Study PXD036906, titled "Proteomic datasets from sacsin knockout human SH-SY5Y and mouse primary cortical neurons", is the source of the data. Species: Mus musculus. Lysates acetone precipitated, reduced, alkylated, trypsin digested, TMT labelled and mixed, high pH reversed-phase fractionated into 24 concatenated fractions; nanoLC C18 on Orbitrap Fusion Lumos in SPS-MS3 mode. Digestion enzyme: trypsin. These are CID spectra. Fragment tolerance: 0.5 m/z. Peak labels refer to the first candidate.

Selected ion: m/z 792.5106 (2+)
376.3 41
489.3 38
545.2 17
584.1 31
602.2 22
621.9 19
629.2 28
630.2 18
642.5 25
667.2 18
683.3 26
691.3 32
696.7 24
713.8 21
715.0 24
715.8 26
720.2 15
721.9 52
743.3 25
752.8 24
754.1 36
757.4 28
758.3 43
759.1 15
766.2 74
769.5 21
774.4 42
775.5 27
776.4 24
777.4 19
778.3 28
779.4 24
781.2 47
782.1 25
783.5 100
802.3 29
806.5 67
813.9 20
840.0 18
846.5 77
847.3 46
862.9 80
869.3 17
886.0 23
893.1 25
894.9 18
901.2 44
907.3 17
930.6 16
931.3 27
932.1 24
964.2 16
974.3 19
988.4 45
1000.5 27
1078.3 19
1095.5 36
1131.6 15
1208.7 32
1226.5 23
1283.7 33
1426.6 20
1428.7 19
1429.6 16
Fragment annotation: 376.3 (y1); 489.3 (y2); 584.1 (b4); 602.2 (y3); 642.5 (y10++); 683.3 (b5); 783.5 (p-H2O++); 802.3 (y5); 869.3 (b7); 901.2 (y6); 1000.5 (y7); 1095.5 (b9); 1208.7 (b10); 1226.5 (y9); 1283.7 (y10)
Best hit: (+229.16)-AGPEVVSLLLK(+229.16) (0.99)
PTMs: a TMT 6/10/11-plex tag on the N-terminus and a TMT 6/10/11-plex tag on K11
Matched intensity: 27%
Cleavages seen: 9 of 10
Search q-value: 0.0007
Source protein: Ankyrin repeat domain-containing protein 34B (Ankrd34b, Q3UUF8)
Precursor neutral mass: 1583.007 Da